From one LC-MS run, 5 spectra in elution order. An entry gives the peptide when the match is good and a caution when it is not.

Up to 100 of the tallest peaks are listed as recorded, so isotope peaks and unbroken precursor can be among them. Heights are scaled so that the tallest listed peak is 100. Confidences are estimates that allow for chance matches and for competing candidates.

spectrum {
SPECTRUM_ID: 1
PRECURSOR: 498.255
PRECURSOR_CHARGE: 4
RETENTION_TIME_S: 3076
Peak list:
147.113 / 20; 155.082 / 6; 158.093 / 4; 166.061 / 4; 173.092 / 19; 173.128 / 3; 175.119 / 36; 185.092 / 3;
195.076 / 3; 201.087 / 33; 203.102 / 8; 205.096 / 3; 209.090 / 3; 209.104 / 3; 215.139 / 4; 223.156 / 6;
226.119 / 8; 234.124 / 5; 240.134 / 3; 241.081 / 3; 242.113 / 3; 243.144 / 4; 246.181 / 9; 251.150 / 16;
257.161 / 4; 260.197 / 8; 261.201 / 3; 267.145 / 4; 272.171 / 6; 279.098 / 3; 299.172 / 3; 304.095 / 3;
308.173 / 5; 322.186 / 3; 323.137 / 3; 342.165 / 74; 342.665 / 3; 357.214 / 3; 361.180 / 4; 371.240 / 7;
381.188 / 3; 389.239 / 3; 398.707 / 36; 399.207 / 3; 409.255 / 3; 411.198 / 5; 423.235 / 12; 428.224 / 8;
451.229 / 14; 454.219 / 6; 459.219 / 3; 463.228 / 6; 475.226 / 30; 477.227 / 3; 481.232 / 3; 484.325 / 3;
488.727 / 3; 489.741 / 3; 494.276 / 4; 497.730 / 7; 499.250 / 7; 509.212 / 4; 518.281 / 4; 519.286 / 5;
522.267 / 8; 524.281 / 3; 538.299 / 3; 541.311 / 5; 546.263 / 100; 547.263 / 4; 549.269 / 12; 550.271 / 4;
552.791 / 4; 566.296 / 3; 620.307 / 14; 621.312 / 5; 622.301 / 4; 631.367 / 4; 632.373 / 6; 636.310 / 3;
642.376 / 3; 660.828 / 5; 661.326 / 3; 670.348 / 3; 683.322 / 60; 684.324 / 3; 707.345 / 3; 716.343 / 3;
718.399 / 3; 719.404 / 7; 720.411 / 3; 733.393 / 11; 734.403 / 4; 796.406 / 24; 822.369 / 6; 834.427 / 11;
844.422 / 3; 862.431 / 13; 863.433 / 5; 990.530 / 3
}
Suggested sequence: NKQGLETDNKELAC[Carbamidomethyl]E[Methyl]VK
Certainty: 0.85
Chemical formula: C82H140N24O31S | Calculated monoisotopic mass: 1988.9837 Da
Marked peaks: [(147.113, "y1"), (226.119, "b2-17"), (243.144, "b2"), (246.181, "y2"), (389.239, "y3"), (411.198, "b4-17"), (428.224, "b4"), (524.281, "b5-17"), (541.311, "b5"), (549.269, "y4"), (550.271, "y4 M+1"), (552.791, "y9^2+"), (620.307, "y5"), (621.312, "y5 M+1"), (660.828, "y11^2+"), (661.326, "y11^2+ M+1"), (670.348, "b6"), (716.343, "y12-18^2+"), (733.393, "y6"), (844.422, "y7-18"), (862.431, "y7"), (863.433, "y7 M+1"), (990.530, "y8")]

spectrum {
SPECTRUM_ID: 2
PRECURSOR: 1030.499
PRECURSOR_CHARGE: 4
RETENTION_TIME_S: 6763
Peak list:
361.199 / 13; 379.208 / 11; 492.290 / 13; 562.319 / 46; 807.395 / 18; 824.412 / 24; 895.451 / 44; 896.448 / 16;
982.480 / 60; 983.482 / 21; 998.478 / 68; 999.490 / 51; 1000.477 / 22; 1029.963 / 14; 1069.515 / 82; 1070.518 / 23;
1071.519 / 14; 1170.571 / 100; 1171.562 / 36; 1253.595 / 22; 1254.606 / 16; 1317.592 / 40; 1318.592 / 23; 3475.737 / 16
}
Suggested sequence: HQLLEADISAHEDRLKDLNSQADSLM[Oxidation]TSSAFDTSQVK via the M+2 peak
Certainty: 0.60
Close rivals: HQLLEADISAHEDRLKDLN[Deamidated]SQADSLM[Oxidation]TSSAFDTSQVK via the M+1 peak (0.25); HQLLEADISAHEDRLKDLNSQ[Deamidated]ADSLM[Oxidation]TSSAFDTSQVK via the M+1 peak (0.05)
A deamidated peptide is hard to tell from a heavier isotope of the unmodified one.
Marked peaks for the first candidate: [(361.199, "b3-18"), (379.208, "b3"), (492.290, "b4"), (562.319, "y5"), (807.395, "b7"), (824.412, "y7"), (895.451, "y8"), (896.448, "y8 M+1"), (982.480, "y9"), (983.482, "y9 M+1"), (1069.515, "y10"), (1070.518, "y10 M+1"), (1071.519, "y10 M+2"), (1170.571, "y11"), (1253.595, "y12-64"), (1254.606, "y12-64 M+1"), (1317.592, "y12"), (1318.592, "y12 M+1")]

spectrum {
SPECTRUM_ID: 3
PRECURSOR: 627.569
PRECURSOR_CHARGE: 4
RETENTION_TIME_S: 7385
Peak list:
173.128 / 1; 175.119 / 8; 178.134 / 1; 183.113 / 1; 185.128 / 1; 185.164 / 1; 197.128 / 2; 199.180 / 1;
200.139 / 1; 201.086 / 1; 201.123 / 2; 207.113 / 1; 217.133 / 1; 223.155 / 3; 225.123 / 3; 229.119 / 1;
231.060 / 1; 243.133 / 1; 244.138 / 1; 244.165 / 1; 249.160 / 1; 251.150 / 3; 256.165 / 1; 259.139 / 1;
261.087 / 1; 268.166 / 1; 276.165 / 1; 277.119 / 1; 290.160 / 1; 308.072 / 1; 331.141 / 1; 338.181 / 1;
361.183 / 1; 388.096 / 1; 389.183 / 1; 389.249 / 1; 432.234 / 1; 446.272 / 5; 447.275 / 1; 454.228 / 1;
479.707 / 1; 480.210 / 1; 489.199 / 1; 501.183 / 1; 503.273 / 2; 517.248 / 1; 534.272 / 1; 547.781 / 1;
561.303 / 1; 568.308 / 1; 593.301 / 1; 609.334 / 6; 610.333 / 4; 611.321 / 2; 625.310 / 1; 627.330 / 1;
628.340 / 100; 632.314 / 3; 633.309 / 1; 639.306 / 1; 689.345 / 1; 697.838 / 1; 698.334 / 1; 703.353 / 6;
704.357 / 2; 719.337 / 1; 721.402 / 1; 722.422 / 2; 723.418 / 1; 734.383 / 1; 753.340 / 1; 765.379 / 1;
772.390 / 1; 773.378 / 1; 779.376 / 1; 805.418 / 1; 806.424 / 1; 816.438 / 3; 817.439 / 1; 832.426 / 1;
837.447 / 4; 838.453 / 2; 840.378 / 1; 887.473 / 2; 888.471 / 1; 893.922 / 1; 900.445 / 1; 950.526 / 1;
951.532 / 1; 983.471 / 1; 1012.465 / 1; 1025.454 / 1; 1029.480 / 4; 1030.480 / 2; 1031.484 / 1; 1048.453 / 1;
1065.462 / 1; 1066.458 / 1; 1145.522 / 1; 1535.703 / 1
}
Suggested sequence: HISPSAKPFEN[Deamidated]GQYLDIYGITR
Certainty: 0.65
Close rivals: HISPSAKPFENGQ[Deamidated]YLDIYGITR (0.30)
The doubt is over which residue is modified.
Marked peaks for the first candidate: [(175.119, "y1"), (223.155, "a2"), (251.150, "b2"), (259.139, "y2-17"), (276.165, "y2"), (338.181, "b3"), (389.249, "y3"), (446.272, "y4"), (447.275, "y4 M+1"), (489.199, "PFEN[Deamidated] internal"), (547.781, "b10^2+"), (593.301, "b6"), (609.334, "y5"), (610.333, "y5 M+1"), (628.340, "PSAKPF internal"), (697.838, "b13^2+"), (698.334, "b13^2+ M+1"), (721.402, "b7"), (722.422, "y6"), (779.376, "b14^2+"), (837.447, "y7"), (838.453, "y7 M+1"), (893.922, "y15^2+"), (950.526, "y8"), (951.532, "y8 M+1")]

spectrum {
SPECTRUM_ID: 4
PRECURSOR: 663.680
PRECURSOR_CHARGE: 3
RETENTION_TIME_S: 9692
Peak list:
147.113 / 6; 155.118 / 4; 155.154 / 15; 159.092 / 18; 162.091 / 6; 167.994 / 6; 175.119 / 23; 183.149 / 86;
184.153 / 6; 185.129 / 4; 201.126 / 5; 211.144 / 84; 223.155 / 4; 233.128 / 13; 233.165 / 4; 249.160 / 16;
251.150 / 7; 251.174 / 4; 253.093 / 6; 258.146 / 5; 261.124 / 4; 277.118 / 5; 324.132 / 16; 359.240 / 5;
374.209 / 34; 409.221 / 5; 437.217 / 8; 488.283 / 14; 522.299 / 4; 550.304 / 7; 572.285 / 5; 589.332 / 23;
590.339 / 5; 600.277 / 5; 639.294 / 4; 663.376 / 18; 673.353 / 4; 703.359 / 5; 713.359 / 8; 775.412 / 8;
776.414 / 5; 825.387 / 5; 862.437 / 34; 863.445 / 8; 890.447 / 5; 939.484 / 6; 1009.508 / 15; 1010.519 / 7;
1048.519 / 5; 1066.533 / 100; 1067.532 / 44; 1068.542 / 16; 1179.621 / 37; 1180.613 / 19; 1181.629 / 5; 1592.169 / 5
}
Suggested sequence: [Delta:H(2)C(2)]-LAYIADHLGFSWTELAR
Certainty: 0.90
Calculated monoisotopic mass: 1988.0156 Da
Marked peaks: [(159.092, "imm. W"), (175.119, "y1"), (183.149, "a2"), (184.153, "a2 M+1"), (185.129, "IA internal"), (211.144, "b2"), (223.155, "HL-28 internal"), (251.150, "HL internal"), (253.093, "DH internal"), (324.132, "ADH internal"), (359.240, "y3"), (374.209, "b3"), (437.217, "IADH internal"), (488.283, "y4"), (589.332, "y5"), (590.339, "y5 M+1"), (673.353, "b6"), (775.412, "y6"), (776.414, "y6 M+1"), (862.437, "y7"), (863.445, "y7 M+1"), (1009.508, "y8"), (1010.519, "y8 M+1"), (1048.519, "y9-18"), (1066.533, "y9"), (1067.532, "y9 M+1"), (1068.542, "y9 M+2"), (1179.621, "y10")]

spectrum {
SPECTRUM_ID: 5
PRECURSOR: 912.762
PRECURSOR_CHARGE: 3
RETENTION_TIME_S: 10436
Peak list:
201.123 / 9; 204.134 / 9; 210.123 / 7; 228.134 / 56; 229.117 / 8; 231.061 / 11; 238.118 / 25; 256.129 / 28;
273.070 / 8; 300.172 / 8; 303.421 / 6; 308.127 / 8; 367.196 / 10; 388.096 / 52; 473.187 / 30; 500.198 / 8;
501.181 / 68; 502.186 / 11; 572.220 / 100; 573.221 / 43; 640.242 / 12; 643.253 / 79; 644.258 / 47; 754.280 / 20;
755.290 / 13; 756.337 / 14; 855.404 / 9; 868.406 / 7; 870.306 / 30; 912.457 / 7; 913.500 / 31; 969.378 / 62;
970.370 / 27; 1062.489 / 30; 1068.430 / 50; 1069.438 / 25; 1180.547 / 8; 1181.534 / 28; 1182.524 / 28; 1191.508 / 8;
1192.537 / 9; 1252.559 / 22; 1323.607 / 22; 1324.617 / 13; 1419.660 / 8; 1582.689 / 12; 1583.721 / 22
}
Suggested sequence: [Acetyl]-NVEDIELWLYEVEGHLASDDYGK
Certainty: 0.35
Marked peaks: [(204.134, "y2"), (228.134, "a2"), (238.118, "b2-18"), (256.129, "b2"), (367.196, "y3"), (500.198, "b4"), (855.404, "b7"), (868.406, "y8"), (1062.489, "y10"), (1191.508, "y11"), (1419.660, "y13"), (1582.689, "y14")]

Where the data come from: Sample from Mus musculus. Conditions of this sample: material: whole brain lysate immunoprecipitate; treatment: control IgG IP; extract: gel plug in-gel tryptic digest. Proteolysis: trypsin. Instrument: Q Exactive Plus.